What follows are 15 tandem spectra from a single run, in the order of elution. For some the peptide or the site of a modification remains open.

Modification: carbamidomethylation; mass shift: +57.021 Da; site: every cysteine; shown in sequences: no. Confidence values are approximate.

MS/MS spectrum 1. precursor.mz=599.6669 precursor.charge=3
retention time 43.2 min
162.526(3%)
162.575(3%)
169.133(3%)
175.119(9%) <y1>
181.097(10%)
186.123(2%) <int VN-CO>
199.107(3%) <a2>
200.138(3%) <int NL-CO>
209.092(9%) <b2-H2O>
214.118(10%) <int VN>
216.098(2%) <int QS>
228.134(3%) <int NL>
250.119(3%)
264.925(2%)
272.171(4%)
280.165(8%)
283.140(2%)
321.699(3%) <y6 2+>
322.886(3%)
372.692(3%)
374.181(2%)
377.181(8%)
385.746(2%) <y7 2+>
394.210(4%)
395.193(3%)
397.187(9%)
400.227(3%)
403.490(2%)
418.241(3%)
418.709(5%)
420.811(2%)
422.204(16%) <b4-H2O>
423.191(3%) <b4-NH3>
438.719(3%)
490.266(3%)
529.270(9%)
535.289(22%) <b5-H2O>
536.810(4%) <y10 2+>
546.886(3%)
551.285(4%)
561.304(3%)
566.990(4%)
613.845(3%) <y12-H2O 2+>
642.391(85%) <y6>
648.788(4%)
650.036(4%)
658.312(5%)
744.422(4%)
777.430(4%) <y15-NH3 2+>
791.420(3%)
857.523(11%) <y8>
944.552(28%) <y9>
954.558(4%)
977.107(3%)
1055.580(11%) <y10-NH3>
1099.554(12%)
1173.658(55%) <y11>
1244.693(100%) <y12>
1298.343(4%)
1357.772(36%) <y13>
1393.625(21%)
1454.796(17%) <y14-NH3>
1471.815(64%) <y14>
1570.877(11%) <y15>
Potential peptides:
* EPVNLATQSSKPGTLVR - 0.99
Error: -0.2 ppm
Matched intensity: 74%

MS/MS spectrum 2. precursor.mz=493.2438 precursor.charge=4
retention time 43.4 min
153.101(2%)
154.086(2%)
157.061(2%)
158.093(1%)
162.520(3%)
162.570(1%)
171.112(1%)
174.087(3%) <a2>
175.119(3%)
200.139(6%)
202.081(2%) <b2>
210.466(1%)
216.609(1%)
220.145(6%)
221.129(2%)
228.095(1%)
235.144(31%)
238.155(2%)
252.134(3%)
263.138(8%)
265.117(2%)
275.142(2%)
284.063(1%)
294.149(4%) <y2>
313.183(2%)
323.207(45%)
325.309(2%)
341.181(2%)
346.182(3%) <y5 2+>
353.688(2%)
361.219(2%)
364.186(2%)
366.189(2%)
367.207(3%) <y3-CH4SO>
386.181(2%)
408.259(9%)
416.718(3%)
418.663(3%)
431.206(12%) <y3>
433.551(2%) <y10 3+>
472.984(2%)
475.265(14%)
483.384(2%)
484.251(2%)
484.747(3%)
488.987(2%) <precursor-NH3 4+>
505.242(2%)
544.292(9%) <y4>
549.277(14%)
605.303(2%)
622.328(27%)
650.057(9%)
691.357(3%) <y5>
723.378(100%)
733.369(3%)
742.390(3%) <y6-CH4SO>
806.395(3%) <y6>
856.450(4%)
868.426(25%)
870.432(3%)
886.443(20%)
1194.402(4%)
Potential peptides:
* NSNLDKHNLQDFIHM[+15.9949]K - 0.90
Error: -0.8 ppm
Matched intensity: 11%

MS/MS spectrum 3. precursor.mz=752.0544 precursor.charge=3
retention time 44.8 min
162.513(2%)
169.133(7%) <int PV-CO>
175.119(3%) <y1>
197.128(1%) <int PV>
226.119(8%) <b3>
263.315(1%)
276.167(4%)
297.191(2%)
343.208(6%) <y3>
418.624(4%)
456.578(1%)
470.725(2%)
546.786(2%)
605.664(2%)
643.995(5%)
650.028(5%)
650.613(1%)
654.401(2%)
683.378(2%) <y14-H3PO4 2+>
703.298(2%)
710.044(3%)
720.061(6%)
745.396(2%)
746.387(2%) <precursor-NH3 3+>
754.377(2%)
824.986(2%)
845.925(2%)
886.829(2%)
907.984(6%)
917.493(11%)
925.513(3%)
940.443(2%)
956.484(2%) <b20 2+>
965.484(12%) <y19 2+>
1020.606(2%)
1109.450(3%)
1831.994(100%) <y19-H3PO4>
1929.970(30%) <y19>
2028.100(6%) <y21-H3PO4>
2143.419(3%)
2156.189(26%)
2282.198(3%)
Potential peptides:
* GAPVPSGPKPFAARPTAAAS[+79.9663]PAR - 0.80
* GAPVPSGPKPFAARPT[+79.9663]AAASPAR - 0.10

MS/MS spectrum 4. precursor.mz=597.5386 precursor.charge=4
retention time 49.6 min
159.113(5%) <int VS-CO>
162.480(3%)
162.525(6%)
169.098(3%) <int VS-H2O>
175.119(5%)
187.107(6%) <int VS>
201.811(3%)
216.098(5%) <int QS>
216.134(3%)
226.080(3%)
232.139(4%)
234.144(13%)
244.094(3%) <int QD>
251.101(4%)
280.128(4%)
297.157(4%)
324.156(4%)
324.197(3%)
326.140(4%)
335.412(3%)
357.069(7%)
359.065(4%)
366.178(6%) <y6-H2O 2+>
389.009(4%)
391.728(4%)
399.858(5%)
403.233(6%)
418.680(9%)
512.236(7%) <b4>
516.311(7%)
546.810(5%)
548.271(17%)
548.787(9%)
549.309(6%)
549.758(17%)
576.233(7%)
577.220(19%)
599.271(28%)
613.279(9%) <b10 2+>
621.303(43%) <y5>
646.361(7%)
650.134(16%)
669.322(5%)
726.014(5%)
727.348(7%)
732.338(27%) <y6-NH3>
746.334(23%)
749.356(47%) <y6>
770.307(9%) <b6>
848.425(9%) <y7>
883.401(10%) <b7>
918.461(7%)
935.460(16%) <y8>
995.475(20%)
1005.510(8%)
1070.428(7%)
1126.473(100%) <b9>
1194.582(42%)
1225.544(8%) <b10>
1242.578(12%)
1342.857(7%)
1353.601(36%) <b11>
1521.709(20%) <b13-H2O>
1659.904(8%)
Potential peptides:
* KMHDEEIQDVQVSVQSQQMK - 0.99
Error: -0.2 ppm
Matched intensity: 48%

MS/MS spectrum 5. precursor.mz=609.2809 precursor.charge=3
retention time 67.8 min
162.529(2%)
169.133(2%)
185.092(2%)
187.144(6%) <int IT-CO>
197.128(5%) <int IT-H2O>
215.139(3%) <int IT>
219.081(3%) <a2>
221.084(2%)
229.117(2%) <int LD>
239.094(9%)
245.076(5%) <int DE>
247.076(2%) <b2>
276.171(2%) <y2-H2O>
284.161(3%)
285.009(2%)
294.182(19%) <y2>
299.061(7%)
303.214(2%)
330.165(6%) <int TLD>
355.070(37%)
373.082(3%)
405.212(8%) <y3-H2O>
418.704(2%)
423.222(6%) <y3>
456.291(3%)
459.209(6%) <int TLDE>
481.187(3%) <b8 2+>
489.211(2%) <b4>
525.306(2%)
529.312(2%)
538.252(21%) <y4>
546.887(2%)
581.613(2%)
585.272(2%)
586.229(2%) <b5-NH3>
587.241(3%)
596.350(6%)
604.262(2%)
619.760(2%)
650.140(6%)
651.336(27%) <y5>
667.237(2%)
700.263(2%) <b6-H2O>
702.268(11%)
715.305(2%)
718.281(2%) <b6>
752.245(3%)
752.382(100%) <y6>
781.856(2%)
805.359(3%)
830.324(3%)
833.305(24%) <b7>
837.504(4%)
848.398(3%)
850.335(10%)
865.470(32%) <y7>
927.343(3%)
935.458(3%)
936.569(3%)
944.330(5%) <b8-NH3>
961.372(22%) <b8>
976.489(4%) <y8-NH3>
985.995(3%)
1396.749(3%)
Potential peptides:
* MDKNNDDQITLDEFK - 0.99
Error: +0.5 ppm
Matched intensity: 66%

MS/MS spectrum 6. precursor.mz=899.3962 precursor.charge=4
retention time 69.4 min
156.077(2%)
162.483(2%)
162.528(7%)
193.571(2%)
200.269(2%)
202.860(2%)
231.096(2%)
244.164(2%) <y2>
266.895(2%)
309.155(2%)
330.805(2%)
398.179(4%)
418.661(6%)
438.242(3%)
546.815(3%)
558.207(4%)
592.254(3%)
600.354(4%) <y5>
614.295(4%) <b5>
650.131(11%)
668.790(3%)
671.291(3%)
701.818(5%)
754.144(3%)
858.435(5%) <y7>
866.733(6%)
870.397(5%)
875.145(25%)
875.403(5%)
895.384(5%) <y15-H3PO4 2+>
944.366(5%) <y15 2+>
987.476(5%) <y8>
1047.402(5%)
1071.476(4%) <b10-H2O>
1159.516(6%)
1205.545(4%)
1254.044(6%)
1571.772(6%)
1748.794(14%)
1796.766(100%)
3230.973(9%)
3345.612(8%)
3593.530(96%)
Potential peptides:
* YELHAGTESTPSVVVHVCES[+79.9663]DTEEEEEARPK - 0.40
* YELHAGTESTPSVVVHVCESDT[+79.9663]EEEEEARPK - 0.15

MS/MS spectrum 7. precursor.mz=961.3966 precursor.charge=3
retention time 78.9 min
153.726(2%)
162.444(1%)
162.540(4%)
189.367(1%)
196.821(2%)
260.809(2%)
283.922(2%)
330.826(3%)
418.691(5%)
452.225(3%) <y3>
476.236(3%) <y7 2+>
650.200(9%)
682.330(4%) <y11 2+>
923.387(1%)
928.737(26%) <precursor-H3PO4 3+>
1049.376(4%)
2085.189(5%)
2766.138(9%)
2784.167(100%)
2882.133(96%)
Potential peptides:
* DTERGS[+79.9663]EEEDQYPSLDRDLDYNR - 0.25
* DTERGSEEEDQY[+79.9663]PSLDRDLDYNR - 0.15
* DT[+79.9663]ERGSEEEDQYPSLDRDLDYNR - 0.15

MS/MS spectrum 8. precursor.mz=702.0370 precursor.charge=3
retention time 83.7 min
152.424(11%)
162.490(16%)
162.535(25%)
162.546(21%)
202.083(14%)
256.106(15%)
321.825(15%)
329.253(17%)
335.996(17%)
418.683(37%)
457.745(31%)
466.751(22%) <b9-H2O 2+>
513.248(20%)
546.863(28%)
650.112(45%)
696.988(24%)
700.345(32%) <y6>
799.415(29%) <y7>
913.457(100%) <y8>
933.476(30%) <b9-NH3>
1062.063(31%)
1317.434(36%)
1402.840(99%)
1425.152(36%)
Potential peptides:
* QSVLGHLTNIQNVDMGHLK - 0.60

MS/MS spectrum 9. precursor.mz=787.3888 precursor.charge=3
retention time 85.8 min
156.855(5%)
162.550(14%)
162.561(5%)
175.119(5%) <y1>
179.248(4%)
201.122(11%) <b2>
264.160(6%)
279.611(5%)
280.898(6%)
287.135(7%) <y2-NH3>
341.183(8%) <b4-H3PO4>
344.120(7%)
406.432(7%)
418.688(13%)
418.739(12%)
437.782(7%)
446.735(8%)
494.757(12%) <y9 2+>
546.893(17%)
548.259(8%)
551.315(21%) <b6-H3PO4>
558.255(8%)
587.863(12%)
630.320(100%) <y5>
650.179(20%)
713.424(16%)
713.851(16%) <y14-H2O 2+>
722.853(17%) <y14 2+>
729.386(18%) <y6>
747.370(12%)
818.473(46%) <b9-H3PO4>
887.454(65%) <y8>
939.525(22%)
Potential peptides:
* TVGT[+79.9663]PIPAVPGSTNTGTVPTQER - 0.80

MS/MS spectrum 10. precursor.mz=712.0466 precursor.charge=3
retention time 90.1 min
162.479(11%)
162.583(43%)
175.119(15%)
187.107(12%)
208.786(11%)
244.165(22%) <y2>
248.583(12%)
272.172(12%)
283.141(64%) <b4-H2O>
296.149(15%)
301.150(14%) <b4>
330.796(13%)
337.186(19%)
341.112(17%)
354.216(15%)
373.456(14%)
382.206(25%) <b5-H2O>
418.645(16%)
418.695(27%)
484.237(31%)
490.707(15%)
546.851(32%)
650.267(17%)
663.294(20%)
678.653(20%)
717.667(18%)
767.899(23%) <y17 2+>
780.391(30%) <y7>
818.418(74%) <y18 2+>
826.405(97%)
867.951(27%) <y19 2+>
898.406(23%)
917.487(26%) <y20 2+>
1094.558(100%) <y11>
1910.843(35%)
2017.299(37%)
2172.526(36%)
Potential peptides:
* GGVSVVTGGVGAVGSAVAGKVT[+79.9663]PK - 0.90
Error: -0.7 ppm
Matched intensity: 39%

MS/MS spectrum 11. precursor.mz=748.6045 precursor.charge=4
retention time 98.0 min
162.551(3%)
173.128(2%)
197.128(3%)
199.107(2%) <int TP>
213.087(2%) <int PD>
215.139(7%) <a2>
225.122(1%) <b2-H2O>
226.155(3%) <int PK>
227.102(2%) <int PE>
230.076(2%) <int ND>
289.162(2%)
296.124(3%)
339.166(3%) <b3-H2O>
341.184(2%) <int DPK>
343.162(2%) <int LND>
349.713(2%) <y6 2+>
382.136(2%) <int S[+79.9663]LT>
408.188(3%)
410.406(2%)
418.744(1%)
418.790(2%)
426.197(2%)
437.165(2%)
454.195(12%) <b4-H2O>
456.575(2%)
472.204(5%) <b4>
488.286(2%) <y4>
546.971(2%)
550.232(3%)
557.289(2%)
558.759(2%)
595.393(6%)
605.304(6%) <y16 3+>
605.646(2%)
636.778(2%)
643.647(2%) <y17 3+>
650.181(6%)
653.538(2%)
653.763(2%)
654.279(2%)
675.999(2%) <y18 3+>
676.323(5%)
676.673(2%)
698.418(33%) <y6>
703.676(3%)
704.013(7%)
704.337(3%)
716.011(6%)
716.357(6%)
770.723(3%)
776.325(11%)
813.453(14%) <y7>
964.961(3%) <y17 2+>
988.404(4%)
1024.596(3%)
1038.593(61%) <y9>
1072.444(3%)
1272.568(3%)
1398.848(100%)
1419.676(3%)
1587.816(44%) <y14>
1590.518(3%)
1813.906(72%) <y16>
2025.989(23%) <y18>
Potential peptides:
* ELNDIS[+79.9663]LTPDPEPAHEDPKDPIAIER - 0.50
* ELNDISLT[+79.9663]PDPEPAHEDPKDPIAIER - 0.40

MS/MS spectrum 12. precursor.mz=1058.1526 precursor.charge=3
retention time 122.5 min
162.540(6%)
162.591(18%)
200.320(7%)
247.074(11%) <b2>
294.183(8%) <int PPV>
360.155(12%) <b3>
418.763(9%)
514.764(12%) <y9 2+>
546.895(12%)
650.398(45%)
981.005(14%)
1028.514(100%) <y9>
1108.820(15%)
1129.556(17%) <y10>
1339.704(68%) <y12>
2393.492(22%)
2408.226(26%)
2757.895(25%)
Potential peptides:
* MDLASSPSQESPADIHS[+79.9663]PLTPPVTADLCR - 0.20
* MDLASSPSQES[+79.9663]PADIHSPLTPPVTADLCR - 0.15
* MDLASS[+79.9663]PSQESPADIHSPLTPPVTADLCR - 0.15

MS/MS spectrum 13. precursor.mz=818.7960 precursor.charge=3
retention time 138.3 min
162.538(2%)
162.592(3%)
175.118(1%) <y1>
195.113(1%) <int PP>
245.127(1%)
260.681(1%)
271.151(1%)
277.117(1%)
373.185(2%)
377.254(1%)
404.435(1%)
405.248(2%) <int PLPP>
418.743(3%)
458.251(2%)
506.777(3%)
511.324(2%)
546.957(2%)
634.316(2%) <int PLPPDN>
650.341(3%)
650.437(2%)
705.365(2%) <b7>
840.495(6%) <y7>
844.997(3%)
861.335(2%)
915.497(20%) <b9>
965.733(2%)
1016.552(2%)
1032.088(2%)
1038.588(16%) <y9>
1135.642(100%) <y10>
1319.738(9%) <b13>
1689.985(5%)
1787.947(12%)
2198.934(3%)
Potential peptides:
* APLPPDNPLPPPLPPTPDQVIIR - 0.90
Error: -0.8 ppm
Matched intensity: 72%

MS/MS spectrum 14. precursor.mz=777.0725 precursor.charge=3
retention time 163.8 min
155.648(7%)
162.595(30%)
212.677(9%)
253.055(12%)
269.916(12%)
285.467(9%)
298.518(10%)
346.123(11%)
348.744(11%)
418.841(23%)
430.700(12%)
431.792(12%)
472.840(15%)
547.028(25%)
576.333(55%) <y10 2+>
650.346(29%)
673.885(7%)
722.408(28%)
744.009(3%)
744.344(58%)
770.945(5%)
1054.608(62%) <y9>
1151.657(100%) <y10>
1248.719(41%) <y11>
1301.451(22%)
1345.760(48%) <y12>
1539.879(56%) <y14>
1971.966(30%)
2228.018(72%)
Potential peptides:
* ELSPS[+79.9663]PVPPPPPPMPSLLQLR - 0.50
* ELS[+79.9663]PSPVPPPPPPMPSLLQLR - 0.40

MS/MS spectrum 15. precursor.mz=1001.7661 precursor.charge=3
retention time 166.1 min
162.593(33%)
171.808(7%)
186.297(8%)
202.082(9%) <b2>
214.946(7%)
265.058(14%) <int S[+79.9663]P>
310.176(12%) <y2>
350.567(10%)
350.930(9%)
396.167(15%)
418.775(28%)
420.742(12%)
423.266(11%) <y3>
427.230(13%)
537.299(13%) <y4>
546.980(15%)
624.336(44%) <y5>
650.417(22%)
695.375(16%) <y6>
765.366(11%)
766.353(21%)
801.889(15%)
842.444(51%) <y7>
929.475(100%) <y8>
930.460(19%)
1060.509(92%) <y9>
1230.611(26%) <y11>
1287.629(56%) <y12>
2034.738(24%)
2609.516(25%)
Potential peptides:
* NSS[+79.9663]PNSTISNNSNDGFGGLMSFASNLYK - 0.50
* NSSPNS[+79.9663]TISNNSNDGFGGLMSFASNLYK - 0.10
* NSSPNSTIS[+79.9663]NNSNDGFGGLMSFASNLYK - 0.10
* NSSPNSTISNNS[+79.9663]NDGFGGLMSFASNLYK - 0.10

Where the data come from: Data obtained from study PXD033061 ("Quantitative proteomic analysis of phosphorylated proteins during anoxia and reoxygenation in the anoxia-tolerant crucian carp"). Sample from Carassius carassius. Proteolytic enzyme: trypsin. The experiment used Q Exactive as its mass spectrometer.